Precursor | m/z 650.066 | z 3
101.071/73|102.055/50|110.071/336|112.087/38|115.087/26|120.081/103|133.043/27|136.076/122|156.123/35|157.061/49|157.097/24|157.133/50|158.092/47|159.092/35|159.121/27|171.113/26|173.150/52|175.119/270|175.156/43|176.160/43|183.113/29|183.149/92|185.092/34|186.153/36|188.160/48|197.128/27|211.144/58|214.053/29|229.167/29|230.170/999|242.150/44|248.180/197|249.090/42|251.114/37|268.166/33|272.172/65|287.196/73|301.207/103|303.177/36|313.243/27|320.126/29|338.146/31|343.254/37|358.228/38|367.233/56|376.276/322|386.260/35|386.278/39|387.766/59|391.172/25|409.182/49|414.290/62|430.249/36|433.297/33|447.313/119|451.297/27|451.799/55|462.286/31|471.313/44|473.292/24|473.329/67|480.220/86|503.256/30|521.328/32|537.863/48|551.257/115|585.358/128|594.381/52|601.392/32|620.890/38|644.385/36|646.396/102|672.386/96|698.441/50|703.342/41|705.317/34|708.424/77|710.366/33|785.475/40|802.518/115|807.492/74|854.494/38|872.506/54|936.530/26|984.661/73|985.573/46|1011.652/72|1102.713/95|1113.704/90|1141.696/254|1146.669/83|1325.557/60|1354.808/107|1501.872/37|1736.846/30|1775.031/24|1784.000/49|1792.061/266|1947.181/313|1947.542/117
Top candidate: [TMT6plex]-GTGK[TMT6plex]PLEVNFAK[TMT6plex] [99%]
Molecular formula: C81[13C]12H153N18[15N]3O23
Monoisotopic mass: 1947.1762 Da
Intensity explained: 33%
Bond coverage: 7 of 11
Protein match: Laminin subunit alpha-2 (LAMA2, P24043)
Location: 3096-3107
Precursor neutral mass: 1947.176 Da
Stretches of unproven order: G1-K4, P5-L6
Peak labels: 376.28: y1 | 447.31: y2 | 594.38: y3 | 708.42: y4 | 807.49: y5 | 936.53: y6 | 1146.67: y8 | 802.52: b4 | 1141.70: b7 | 620.89: b8 2+ | 1354.81: b9 | 1501.87: b10 | 1113.70: a7 | 644.39: parent-NH3 3+ | 102.06: E immonium | 120.08: F immonium | 230.17: intact tag

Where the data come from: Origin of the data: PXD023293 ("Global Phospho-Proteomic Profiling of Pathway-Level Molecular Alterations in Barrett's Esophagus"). Sample species: Homo sapiens. Sample conditions: material: esophageal biopsy; multiplexed: Barrett's esophagus, paired adjacent normal and non-Barrett's control biopsies. Peptides were generated by digestion with trypsin. These spectra were measured on Q Exactive HF-X. The software merged each recognised isotope cluster into one peak at charge 1.